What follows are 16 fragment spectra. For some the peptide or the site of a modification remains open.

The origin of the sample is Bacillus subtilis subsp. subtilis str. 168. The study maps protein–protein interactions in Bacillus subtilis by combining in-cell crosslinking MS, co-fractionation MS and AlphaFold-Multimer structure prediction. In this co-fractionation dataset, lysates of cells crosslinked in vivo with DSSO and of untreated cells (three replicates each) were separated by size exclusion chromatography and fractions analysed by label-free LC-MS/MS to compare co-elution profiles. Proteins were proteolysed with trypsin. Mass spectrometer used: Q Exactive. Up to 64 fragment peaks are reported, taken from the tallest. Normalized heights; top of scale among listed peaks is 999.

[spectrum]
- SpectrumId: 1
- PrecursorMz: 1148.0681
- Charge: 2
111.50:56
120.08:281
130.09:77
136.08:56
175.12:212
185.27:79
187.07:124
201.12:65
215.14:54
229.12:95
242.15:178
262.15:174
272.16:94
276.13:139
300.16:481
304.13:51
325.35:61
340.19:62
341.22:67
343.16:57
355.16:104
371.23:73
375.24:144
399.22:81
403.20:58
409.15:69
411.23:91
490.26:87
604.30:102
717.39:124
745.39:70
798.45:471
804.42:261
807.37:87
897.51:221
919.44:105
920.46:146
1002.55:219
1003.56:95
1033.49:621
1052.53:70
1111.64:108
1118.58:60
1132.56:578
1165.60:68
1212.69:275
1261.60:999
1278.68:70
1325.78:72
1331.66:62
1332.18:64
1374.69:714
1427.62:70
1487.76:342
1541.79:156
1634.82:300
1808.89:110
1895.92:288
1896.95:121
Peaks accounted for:
mz,ion
175.12,y1 +R
262.15,y2 +S
375.24,y3 +I
490.26,y4 +D
604.30,y5 +N
717.39,y6 +L
804.42,y7 +S
919.44,y8 +D
1033.49,y9 +N
1132.56,y10 +V
1261.60,y11 +E
1374.69,y12 +L
1487.76,y13 +L
1634.82,y14 +F
1808.89,y15 +C[+71.0371]
1895.92,y16 +S
187.07,b2 +GE
300.16,b3 +L
399.22,b4 +V
807.37,b7 +SC[+71.0371]F
920.46,b8 +L
272.16,a3
371.23,a4
201.12,internal SL
229.12,internal EV
343.16,internal EVN
409.15,internal SC[+71.0371]F
120.08,imm F
Sequences that fit:
  GELVSC[+71.0371]FLLEVNDSLNDISR isolated at M+1 - very likely
Organism: Bacillus subtilis | Precursor neutral mass: 2294.122 Da (M+1 peak)

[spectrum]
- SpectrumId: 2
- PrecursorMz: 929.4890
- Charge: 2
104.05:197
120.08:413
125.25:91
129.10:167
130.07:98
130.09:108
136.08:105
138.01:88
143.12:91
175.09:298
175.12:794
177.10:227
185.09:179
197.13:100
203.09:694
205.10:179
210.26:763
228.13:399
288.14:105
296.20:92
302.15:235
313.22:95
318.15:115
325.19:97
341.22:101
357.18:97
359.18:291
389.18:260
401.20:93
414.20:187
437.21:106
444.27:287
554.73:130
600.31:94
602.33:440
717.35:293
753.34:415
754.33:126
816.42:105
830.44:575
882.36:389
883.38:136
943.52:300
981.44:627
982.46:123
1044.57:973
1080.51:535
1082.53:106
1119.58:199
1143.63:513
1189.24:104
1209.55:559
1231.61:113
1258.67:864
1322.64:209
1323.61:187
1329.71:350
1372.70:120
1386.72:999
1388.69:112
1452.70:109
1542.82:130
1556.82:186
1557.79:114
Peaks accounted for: -
Sequences that fit: unknown
Precursor neutral mass: 1856.963 Da

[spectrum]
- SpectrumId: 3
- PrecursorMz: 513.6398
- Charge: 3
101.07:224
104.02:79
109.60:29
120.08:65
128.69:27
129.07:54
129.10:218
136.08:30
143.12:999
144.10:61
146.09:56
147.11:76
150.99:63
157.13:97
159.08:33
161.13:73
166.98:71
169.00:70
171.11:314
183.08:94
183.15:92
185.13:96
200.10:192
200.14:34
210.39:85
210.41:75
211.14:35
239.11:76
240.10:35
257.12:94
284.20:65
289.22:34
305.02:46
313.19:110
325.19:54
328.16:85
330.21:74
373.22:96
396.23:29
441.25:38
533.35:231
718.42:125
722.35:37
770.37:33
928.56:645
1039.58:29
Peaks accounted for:
mz,ion
147.11,y1 +K
289.22,y2 +K(+14.02)
533.35,y4 +PF
718.42,y6 +NA
928.56,y8 +PI
171.11,b2 +AV
284.20,b3 +I
129.10,y1-18
1039.58,y9-17
143.12,a2
157.13,internal IA-28
183.15,internal PI-28
185.13,internal IA
200.10,internal AQ
211.14,internal PI
257.12,internal QQ
313.19,internal IAQ
325.19,internal PIN
328.16,internal AQQ
101.07,imm Q
120.08,imm F
Sequences that fit:
  AVIAQQPINAPFK(+14.02)K - toss-up
  AVIAQQPINAPFKK(+14.02) - toss-up
These differ only in where the modification sits.
Organism: Bacillus subtilis | Precursor neutral mass: 1537.898 Da

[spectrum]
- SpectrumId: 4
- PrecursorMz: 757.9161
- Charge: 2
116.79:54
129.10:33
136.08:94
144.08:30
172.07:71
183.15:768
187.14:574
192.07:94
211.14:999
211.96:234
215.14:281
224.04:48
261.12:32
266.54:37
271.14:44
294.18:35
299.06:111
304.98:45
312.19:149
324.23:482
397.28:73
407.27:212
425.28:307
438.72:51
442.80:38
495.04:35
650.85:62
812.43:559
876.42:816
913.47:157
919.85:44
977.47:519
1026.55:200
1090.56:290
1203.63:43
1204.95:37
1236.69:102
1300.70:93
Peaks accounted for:
mz,ion
876.42,y8
438.72,y8^2+
977.47,y9 +T
1090.56,y10 +L
1203.63,y11 +L
1300.70,y12 +P
650.85,y12^2+
215.14,b2 +TL
312.19,b3 +P
425.28,b4 +L
812.43,y8-64
1026.55,y10-64
1236.69,y12-64
294.18,b3-18
407.27,b4-18
187.14,a2
397.28,a4
183.15,internal LP-28
211.14,internal LP
324.23,internal LPL
Sequences that fit:
  TLPLLTPM(+15.99)SE(+14.02)VAGR - long shot
Precursor neutral mass: 1513.818 Da

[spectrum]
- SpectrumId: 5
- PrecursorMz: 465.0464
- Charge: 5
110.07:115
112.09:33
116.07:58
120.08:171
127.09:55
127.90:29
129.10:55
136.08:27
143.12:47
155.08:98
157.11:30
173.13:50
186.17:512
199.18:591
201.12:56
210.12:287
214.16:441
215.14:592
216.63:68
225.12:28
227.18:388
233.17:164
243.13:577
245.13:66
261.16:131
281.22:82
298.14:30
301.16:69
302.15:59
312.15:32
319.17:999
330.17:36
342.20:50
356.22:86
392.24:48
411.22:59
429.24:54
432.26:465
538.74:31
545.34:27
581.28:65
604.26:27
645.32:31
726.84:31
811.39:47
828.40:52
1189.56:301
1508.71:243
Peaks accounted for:
mz,ion
319.17,y3 +GSR
432.26,y4 +L
216.63,y4^2+
545.34,y5 +L
261.16,b2 +IF
1189.56,b10
1508.71,b13 +VYG
157.11,y1-18
245.13,y2-17
301.16,y3-18
302.15,y3-17
233.17,a2
110.07,imm H
112.09,imm R-17
120.08,imm F
136.08,imm Y
Sequences that fit:
  IFITHMHGDHVYGLPGLLGSR isolated at M+1 - very likely
Mods: none | Cleavages seen: 6 of 20 | Organism: Bacillus subtilis | Precursor neutral mass: 2320.196 Da (M+1 peak) | Stretches of unproven order: I1-F2, I3-H10, V11-G13, L14-G16, G19-R21

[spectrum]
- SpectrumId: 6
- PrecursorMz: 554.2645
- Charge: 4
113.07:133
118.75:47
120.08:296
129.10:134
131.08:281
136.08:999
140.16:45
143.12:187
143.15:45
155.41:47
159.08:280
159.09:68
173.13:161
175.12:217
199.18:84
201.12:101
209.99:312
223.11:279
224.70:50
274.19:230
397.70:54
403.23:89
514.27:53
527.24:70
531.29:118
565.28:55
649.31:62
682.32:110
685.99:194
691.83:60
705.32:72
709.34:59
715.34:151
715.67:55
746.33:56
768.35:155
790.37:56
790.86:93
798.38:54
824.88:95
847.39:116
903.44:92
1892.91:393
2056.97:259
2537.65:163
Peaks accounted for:
mz,ion
175.12,y1 +R
274.19,y2 +V
403.23,y3 +E
531.29,y4 +Q
790.37,y14^2+
903.44,y16^2+ +LL
1892.91,y17 +S
159.08,b2 +AS
514.27,y4-17
131.08,a2
173.13,internal SL-28
201.12,internal SL
120.08,imm F
136.08,imm Y
Sequences that fit:
  ASYSLLGLATYFTAGEQEVR, carrying a calcium ion in place of two protons (+37.947 Da) at an undetermined site - toss-up
Precursor neutral mass: 2213.029 Da

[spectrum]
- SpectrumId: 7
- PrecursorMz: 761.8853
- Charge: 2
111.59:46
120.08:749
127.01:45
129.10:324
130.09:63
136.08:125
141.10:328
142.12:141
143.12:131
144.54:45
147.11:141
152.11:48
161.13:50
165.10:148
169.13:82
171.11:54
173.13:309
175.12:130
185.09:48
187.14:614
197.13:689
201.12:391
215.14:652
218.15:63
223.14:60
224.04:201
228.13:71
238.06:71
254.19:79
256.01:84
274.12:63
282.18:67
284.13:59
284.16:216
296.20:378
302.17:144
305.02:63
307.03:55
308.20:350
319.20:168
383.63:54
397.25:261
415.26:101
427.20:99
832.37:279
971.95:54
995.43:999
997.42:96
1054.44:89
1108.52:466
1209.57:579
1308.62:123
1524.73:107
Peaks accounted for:
mz,ion
147.11,y1 +K
218.15,y2 +A
319.20,y3 +T
832.37,y8
995.43,y9 +Y
1108.52,y10 +L
1209.57,y11 +T
1308.62,y12 +V
215.14,b2 +LT
415.26,b4 +VT
129.10,y1-18
130.09,y1-17
201.12,y2-17
302.17,y3-17
197.13,b2-18
296.20,b3-18
397.25,b4-18
187.14,a2
136.08,imm Y
Sequences that fit:
  LTVTLYN(-17.03)GETETAK - likely
Precursor neutral mass: 1521.756 Da

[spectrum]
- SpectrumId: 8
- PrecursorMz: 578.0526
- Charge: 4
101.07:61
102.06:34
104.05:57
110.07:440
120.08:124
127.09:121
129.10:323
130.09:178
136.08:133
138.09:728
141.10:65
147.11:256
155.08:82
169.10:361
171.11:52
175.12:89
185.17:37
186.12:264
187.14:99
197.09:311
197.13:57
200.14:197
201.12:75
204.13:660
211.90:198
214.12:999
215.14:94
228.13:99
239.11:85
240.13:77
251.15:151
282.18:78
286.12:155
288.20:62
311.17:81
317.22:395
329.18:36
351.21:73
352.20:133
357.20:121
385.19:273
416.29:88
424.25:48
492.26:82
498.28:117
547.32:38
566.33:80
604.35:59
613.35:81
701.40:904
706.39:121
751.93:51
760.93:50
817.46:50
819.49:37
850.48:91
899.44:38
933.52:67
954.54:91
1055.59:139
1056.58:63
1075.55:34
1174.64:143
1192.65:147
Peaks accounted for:
mz,ion
147.11,y1 +K
204.13,y2 +G
317.22,y3 +L
416.29,y4 +V
352.20,y7^2+ +TGE
899.44,y16^2+
819.49,b8
129.10,y1-18
130.09,y1-17
186.12,y2-18
424.25,b4-17
101.07,imm Q
102.06,imm E
110.07,imm H
Sequences that fit:
  KLQAAGHLEEVDWETGEVLGK - very likely
Mods: none | Error: +4.9 ppm | Cleavages seen: 7 of 20 | Organism: Bacillus subtilis | Precursor neutral mass: 2308.181 Da | Stretches of unproven order: K1-A5, G6-L8, E9-E14, T15-E17

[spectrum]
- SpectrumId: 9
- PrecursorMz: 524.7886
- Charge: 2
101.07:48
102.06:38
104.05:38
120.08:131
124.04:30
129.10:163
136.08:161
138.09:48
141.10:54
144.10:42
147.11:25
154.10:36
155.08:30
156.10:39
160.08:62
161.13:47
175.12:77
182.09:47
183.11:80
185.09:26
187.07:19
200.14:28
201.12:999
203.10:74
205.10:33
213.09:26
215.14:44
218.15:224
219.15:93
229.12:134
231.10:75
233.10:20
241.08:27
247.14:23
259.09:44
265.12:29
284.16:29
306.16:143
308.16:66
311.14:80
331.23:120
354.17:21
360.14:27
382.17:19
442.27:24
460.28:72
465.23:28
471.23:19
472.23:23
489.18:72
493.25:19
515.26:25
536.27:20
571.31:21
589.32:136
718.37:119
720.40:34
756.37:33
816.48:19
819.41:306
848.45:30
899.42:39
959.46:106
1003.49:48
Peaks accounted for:
mz,ion
147.11,y1 +K
218.15,y2 +A
331.23,y3 +I
460.28,y4 +E
720.40,y6 +LM(+15.99)
848.45,y7 +Q
201.12,b2 +VT
442.27,b4 +QL
129.10,y1-18
200.14,y2-18
183.11,b2-18
101.07,imm Q
102.06,imm E
104.05,imm M
Sequences that fit:
  VTQLM(+15.99)EIAK - near certain
Mods: oxidation on M5 | Error: -0.7 ppm | Cleavages seen: 7 of 8 | Organism: Bacillus subtilis | Precursor neutral mass: 1047.563 Da | Stretches of unproven order: V1-T2

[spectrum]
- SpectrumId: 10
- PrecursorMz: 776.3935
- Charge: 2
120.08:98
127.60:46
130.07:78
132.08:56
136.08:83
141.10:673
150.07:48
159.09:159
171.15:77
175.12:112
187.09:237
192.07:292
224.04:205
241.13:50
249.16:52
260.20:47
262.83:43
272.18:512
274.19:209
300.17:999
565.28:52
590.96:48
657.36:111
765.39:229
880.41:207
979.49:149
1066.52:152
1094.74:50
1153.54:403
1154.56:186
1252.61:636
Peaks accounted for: -
Sequences that fit: no peptide assigned
Precursor neutral mass: 1550.772 Da

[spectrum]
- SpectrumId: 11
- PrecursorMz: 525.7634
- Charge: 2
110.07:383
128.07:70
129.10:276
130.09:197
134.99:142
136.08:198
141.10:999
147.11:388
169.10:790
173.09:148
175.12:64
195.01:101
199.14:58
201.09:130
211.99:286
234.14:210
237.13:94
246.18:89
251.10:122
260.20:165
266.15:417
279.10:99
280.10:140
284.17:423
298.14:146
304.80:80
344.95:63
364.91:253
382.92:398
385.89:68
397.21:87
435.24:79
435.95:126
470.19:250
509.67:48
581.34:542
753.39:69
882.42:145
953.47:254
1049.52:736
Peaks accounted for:
mz,ion
147.11,y1 +K
284.17,y2 +H
581.34,y5 +PTV
753.39,y7 +GD
882.42,y8 +E
953.47,y9 +A
169.10,b2 +PA
298.14,b3 +E
470.19,b5 +GD
129.10,y1-18
130.09,y1-17
141.10,a2
173.09,internal AE-28
201.09,internal AE
237.13,internal VH
110.07,imm H
Sequences that fit:
  PAEGDPTVHK - near certain
Mods: none | Error: -1.8 ppm | Cleavages seen: 6 of 9 | Organism: Bacillus subtilis | Precursor neutral mass: 1049.512 Da | Stretches of unproven order: G4-D5, P6-V8

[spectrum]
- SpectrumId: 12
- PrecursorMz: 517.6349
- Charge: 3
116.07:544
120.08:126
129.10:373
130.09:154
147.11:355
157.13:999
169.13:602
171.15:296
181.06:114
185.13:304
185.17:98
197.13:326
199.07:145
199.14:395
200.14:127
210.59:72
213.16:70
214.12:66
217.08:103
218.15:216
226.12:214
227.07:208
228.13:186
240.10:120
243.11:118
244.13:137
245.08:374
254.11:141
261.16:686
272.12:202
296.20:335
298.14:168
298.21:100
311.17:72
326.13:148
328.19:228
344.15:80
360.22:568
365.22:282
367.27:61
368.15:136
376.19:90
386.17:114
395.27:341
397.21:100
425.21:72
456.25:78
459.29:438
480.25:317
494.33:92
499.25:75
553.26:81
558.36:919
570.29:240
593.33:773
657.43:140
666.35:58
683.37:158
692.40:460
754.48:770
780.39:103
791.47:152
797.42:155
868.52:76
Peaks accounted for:
mz,ion
147.11,y1 +K
261.16,y2 +N
360.22,y3 +V
459.29,y4 +V
558.36,y5 +V
657.43,y6 +V
754.48,y7 +P
868.52,y8 +N
185.13,b2 +AL
328.19,b3 +E(+14.02)
456.25,b4 +Q
570.29,b5 +N
683.37,b6 +L
797.42,b7 +N
129.10,y1-18
130.09,y1-17
244.13,y2-17
553.26,b5-17
666.35,b6-17
780.39,b7-17
157.13,a2
169.13,internal PV-28
171.15,internal VV-28
197.13,internal PV
199.14,internal VV
200.14,internal NL-28
214.12,internal VN
228.13,internal NL
243.11,internal QN
254.11,internal E(+14.02)Q-18
272.12,internal E(+14.02)Q
296.20,internal PVV
298.21,internal VVV
311.17,internal NPV
368.15,internal E(+14.02)QN-18
386.17,internal E(+14.02)QN
395.27,internal PVVV
494.33,internal PVVVV
499.25,internal LE(+14.02)QN
Sequences that fit:
  ALE(+14.02)QNLNPVVVVNK - likely
Precursor neutral mass: 1549.883 Da

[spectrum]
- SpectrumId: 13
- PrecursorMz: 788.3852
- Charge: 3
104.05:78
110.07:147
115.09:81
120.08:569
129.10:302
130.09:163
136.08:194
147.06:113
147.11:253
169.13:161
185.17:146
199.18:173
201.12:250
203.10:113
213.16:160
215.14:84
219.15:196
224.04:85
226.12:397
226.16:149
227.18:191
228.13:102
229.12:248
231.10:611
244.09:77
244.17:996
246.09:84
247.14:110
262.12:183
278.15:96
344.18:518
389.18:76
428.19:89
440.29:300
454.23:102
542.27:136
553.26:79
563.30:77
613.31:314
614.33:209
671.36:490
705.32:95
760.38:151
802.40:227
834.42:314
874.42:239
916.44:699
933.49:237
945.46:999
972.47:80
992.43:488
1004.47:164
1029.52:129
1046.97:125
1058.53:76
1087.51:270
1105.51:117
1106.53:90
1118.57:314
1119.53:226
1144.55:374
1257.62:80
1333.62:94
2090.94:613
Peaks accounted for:
mz,ion
147.11,y1 +K
244.17,y2 +P
440.29,y4 +PV
614.33,y5 +C[+71.0371]
671.36,y6 +G
802.40,y7 +M
916.44,y8 +N
1029.52,y9 +I
1144.55,y10 +D
1257.62,y11 +I
247.14,b2 +FV
705.32,b6
992.43,b9 +TAD
1105.51,b10 +I
1333.62,b12 +ID
129.10,y1-18
130.09,y1-17
226.16,y2-18
1087.51,b10-18
219.15,a2
104.05,imm M
120.08,imm F
Sequences that fit:
  FVDQNTTADIIDINMGC[+71.0371]PVPK isolated at M+1 - very likely
Organism: Bacillus subtilis | Precursor neutral mass: 2362.134 Da (M+1 peak)

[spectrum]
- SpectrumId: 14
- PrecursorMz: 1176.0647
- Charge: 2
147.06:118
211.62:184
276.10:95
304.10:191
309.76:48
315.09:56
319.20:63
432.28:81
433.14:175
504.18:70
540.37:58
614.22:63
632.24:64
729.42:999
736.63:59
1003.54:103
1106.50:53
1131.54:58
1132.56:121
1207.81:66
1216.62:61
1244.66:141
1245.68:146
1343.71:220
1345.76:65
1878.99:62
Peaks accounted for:
mz,ion
319.20,y3 +TAK
432.28,y4 +L
729.42,y7 +PAE
1244.66,y11
304.10,b2 +C[+71.0371]E
433.14,b3 +E
504.18,b4 +A
632.24,b6 +GA
614.22,b6-18
147.06,a1
276.10,a2
Sequences that fit:
  C[+71.0371]EEAGAMMLVLEC[+71.0371]VPAELTAK isolated at M+1 - very likely
Organism: Bacillus subtilis | Precursor neutral mass: 2350.115 Da (M+1 peak)

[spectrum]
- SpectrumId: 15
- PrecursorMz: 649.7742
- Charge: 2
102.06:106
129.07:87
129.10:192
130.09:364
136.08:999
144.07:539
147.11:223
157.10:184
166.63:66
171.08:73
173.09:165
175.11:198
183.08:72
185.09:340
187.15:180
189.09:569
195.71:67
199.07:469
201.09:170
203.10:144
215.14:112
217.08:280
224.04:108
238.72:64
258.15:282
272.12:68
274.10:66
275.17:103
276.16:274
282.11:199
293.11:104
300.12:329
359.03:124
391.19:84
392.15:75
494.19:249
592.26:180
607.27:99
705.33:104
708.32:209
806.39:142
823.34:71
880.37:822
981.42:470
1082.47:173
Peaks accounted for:
mz,ion
147.11,y1 +K
276.16,y2 +E
391.19,y3 +D
494.19,y4 +C
607.27,y5 +L
708.32,y6 +T
823.34,y7 +D
880.37,y8 +G
981.42,y9 +T
1082.47,y10 +T
592.26,y11^2+ +T
217.08,b2 +DT
129.10,y1-18
130.09,y1-17
258.15,y2-18
199.07,b2-18
300.12,b3-18
189.09,a2
175.11,internal TT-28
185.09,internal TT-18
187.15,internal TL-28
203.10,internal TT
215.14,internal TL
274.10,internal TGD
102.06,imm E
Sequences that fit:
  DTTTGDTLCDEK - very likely
Organism: Bacillus subtilis | Precursor neutral mass: 1297.534 Da

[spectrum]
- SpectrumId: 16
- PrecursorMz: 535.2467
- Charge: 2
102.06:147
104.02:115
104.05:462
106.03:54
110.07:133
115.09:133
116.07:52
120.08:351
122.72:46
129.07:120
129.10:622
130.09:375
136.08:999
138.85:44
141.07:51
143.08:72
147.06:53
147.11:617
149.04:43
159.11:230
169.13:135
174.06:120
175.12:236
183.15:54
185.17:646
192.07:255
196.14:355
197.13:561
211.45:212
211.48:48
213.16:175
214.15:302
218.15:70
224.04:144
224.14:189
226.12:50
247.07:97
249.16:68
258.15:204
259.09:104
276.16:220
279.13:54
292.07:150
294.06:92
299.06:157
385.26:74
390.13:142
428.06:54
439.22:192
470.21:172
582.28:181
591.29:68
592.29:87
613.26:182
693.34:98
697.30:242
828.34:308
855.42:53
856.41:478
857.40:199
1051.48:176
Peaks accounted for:
mz,ion
147.11,y1 +K
276.16,y2 +E
439.22,y3 +Y
582.28,y4 +E(+14.02)
697.30,y5 +D
828.34,y6 +M
129.10,y1-18
130.09,y1-17
258.15,y2-18
224.14,b2-18
470.21,b4-18
613.26,b5-18
214.15,a2
390.13,internal MDE(+14.02)
102.06,imm E
104.05,imm M
136.08,imm Y
Sequences that fit:
  QLMDE(+14.02)YEK - very likely
Mods: methylation on E5 | Error: -0.9 ppm | Cleavages seen: 6 of 7 | Organism: Bacillus subtilis | Precursor neutral mass: 1068.479 Da | Stretches of unproven order: Q1-L2